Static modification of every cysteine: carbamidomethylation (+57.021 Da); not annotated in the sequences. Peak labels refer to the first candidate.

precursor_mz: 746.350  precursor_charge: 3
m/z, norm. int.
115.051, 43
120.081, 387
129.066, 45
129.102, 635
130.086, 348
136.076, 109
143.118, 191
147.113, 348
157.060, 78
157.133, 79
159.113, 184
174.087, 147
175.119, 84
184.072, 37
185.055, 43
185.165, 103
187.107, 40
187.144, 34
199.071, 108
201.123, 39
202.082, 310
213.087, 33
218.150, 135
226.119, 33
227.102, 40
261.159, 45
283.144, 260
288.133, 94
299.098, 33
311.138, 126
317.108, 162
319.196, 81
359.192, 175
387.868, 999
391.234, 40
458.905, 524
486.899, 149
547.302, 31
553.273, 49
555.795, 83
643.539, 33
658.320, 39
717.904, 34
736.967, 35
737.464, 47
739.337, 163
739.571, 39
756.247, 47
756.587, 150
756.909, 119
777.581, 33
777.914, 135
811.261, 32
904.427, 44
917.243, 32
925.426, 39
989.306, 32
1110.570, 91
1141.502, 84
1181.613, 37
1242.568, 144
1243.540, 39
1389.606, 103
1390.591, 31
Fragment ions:
147.113 → y1 +K
359.192 → y3 +PD
553.273 → y5 +GH
739.337 → y7 +GE
1141.502 → y11
1242.568 → y12 +T
904.427 → y17^2
202.082 → b2 +NS
317.108 → b3 +D
129.102 → y1-18
130.086 → y1-17
184.072 → b2-18
185.055 → b2-17
299.098 → b3-18
174.087 → a2
120.081 → imm. F
Best match: NSDLGTFLFTSESVGEGHPDK, 99%
Cleavages seen: 9 of 20; Protein match: S-adenosylmethionine synthase (TRIADDRAFT_64181, B3S5D6); Protein positions: 6-26; Order taken from the database: N1-S2, G5-F9, S11-V14, G15-E16, G17-H18, P19-D20

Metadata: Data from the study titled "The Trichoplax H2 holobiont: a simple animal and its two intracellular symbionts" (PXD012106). Origin (species): Trichoplax sp. H2. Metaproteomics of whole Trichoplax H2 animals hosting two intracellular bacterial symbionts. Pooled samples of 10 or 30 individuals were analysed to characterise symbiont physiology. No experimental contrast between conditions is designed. Sample details: material: whole animals. Digestion of the proteins employed trypsin. Data were collected with HCD fragmentation on Q Exactive.